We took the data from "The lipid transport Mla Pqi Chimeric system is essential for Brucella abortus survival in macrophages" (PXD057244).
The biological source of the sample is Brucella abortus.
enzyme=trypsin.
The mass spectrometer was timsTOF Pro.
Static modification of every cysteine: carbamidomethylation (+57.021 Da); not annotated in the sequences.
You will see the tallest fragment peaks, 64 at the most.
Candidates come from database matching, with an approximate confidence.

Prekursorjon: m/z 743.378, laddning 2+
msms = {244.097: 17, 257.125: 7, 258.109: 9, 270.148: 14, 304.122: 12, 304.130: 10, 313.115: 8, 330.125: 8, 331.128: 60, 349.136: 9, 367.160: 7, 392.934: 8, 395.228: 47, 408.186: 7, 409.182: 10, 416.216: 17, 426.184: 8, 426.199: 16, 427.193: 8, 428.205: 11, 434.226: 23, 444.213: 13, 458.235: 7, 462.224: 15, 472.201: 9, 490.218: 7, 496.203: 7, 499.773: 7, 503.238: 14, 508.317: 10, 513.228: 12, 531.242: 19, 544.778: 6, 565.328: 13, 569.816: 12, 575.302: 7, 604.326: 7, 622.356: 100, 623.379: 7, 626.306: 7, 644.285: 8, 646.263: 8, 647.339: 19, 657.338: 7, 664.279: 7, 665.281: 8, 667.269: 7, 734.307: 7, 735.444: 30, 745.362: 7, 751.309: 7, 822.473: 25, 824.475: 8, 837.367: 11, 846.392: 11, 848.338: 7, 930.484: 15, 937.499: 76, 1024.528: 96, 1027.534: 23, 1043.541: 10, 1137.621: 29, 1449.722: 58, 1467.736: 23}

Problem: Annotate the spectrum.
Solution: 395.23 y3; 508.32 y4; 565.33 y5; 622.36 y6; 735.44 y7; 822.47 y8; 937.50 y9; 1024.53 y10; 1137.62 y11; 349.14 b4; 462.22 b5; 664.28 b7; 751.31 b8; 647.34 y13-H2O++; 244.10 b3-H2O; 331.13 b4-H2O; 444.21 b5-H2O; 531.24 b6-H2O; 646.26 b7-H2O; 846.39 b9-H2O; 434.23 a5

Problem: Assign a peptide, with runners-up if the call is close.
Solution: SSSSLSDSIGGIFTK (secure, 99%)

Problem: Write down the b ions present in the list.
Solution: b4, b5, b7 and b8.

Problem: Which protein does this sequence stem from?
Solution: Signal recognition particle receptor FtsY (ftsY, Q57AW4), residues 173 to 187.

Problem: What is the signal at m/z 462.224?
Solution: The signal at m/z 462.224 is annotated b5: the first 5 residues (SSSSL), charge 1+.

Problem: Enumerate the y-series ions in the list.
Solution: y3, y4, y5, y6, y7, y8, y9, y10 and y11.